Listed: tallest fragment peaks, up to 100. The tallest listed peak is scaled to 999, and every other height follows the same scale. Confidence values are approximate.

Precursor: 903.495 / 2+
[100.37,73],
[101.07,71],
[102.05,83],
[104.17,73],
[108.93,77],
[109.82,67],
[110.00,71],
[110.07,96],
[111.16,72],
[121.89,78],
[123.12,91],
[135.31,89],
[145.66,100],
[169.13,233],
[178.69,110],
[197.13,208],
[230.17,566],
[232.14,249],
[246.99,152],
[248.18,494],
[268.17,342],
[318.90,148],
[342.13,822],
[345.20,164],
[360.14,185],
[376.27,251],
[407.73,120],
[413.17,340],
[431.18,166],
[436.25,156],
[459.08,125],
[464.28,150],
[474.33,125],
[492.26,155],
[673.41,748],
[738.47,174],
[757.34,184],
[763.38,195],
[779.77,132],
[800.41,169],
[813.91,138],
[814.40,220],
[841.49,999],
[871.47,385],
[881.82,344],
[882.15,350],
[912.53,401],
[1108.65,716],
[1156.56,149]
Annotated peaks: y1 +K(tmt) at 376.27 | y4 +PAE at 673.41 | y6 +PA at 841.49 | y7 +A at 912.53 | y9 +PV at 1108.65 | b3 +(ac)-SET at 360.14 | b4 +A at 431.18 | b3-H2O at 342.13 | b4-H2O at 413.17 | a1 at 102.05 | internal PV-CO at 169.13 | internal PV at 197.13 | internal APV at 268.17 | internal PVAPA at 436.25 | internal PVAPV at 464.28 | whole tag at 230.17
Ranked matches:
- (ac)-SETAPVAPVAPAPAEK(tmt) [fairly confident]
Mods: acetylation on the N-terminus and a TMT 6/10/11-plex tag on K16
Calculated monoisotopic mass: 1804.9774 Da
Explained intensity: 55%
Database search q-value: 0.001
Source protein: H15 domain-containing protein (H1-3, A0ABI7Y5R8)
Protein positions: 2-17
Measured neutral mass: 1804.975 Da
Order not shown by the fragments: S1-T3, P5-A7, P8-V9, P11-A12, P13-E15

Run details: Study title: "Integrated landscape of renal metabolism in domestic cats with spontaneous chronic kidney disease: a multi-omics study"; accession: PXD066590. Derived from Felis catus. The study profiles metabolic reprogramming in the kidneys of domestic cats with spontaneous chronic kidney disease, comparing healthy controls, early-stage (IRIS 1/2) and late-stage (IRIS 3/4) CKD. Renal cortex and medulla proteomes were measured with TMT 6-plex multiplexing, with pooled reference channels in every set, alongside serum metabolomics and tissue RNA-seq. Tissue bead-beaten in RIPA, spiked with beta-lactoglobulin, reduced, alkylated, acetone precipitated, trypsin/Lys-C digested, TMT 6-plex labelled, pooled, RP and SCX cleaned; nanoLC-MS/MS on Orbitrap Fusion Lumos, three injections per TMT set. Conditions of this sample: material: kidney cortex. The proteins were cleaved with trypsin. MS/MS acquired on Orbitrap Fusion Lumos.